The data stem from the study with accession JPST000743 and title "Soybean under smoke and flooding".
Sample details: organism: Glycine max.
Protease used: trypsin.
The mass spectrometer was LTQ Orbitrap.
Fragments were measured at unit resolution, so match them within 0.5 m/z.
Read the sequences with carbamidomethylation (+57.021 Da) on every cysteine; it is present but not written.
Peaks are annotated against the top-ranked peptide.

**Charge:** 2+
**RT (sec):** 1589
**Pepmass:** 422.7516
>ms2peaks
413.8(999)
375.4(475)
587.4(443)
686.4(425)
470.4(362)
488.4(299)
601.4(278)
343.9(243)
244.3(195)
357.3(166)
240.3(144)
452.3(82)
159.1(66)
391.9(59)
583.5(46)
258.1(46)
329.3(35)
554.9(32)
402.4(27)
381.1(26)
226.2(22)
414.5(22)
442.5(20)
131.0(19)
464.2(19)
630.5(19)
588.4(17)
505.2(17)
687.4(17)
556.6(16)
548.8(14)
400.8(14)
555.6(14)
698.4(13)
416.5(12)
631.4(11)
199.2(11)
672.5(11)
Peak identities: b2 159.1, y2-H2O 226.2, b3-H2O 240.3, y2 244.3, b3 258.1, a4 329.3, y6++ 343.9, b4 or y3-H2O 357.3, y3 375.4, precursor-H2O++ 413.8, b5-H2O 452.3, b5 470.4, y4 488.4, y5 587.4, y5 iso1 588.4, b6 601.4, y6 686.4, y6 iso1 687.4, b7 698.4
Sequences that fit:
#1 GTVVLMPK [99%]
Mods: none
Molecular formula: C38H69N9O10S
Precursor error: -0.2 ppm
Explained intensity: 91%
Observed mass: 843.489 Da